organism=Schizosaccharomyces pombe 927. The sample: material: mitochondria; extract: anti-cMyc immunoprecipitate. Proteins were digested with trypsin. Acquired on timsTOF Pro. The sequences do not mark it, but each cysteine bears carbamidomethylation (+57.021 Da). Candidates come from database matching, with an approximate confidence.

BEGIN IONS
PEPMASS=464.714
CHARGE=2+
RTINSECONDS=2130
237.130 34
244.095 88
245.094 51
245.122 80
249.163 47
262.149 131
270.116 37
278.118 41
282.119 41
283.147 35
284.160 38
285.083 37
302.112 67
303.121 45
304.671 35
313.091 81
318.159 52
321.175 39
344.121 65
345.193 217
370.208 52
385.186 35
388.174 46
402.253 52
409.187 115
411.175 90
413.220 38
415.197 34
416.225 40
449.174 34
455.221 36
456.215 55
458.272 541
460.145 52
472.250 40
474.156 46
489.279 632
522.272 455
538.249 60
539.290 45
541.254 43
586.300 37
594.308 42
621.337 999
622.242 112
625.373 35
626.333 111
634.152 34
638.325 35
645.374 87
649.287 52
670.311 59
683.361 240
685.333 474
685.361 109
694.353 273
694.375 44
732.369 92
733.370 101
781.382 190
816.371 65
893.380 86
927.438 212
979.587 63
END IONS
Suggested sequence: DQYLM[+15.9949]SR
Chance of being right: 98%
Mods: oxidation on M5
Chemical formula: C38H61N11O14S
Bonds covered: 4 of 6
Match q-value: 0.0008
Observed mass: 927.413 Da
Stretches of unproven order: D1-Q2, S6-R7
Matched peaks: 262.149 = y2 | 409.187 = y3 | 522.272 = y4 | 685.333 = y5 | 244.095 = b2 | 245.122 = y2-NH3 | 458.272 = y4-CH4SO | 621.337 = y5-CH4SO